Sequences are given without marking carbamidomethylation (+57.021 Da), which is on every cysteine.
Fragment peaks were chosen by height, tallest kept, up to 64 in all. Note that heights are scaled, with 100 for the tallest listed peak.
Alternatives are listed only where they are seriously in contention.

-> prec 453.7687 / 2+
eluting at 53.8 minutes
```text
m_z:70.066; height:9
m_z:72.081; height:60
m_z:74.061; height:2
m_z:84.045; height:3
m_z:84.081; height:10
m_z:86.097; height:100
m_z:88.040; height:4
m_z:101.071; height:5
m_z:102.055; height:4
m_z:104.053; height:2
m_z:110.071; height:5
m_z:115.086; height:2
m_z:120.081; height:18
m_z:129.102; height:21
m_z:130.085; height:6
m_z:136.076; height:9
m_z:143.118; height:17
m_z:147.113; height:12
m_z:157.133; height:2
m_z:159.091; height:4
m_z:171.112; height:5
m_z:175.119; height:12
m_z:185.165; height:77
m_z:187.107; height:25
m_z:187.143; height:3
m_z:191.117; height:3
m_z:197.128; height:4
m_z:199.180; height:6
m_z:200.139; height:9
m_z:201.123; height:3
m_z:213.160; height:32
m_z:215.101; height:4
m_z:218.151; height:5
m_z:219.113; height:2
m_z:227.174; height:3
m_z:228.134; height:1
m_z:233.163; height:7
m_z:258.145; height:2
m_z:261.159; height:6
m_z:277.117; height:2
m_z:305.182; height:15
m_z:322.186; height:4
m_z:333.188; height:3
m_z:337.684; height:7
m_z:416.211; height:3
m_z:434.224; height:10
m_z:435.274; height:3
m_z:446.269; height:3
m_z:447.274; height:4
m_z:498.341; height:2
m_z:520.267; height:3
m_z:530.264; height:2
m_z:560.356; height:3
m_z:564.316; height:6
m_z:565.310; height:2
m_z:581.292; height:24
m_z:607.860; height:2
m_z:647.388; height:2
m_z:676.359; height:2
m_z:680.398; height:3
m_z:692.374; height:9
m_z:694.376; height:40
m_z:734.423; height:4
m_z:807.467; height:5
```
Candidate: VLLFESAK
Match confidence: 99%
Chemical formula: C43H71N9O12; Calculated monoisotopic mass: 905.5222 Da; Mass error: +0.7 ppm; Share of listed intensity explained: 73%; Backbone bonds with an ion: 7 of 7; From protein: Protein BCCIP homolog (116417824, A0A7M7G3T7); Residues: 286-293; Taxon: Nasonia vitripennis; Measured neutral mass: 905.523 Da; Order taken from the database: none
Assigned peaks: y1 at 147.113, y2 at 218.151, y3 at 305.182, y4 at 434.224, y5 at 581.292, y6 at 694.376, y7 at 807.467, b2 at 213.160, y1-18 at 129.102, y1-17 at 130.085, y2-18 at 200.139, y2-17 at 201.123, y4-18 at 416.211, y6-18 at 676.359, a2 at 185.165, int LL-28 at 199.180, int LL at 227.174, int LF-28 at 233.163, int LF at 261.159, int FE at 277.117, imm. V at 72.081, imm. E-18 at 84.045, imm. K-17 at 84.081, imm. L/I at 86.097, imm. E at 102.055, imm. F at 120.081

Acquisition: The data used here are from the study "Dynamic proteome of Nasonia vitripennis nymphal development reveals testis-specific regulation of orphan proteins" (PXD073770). Organism: Nasonia vitripennis. Digestion was done with trypsin. The measurements were made on Q Exactive HF.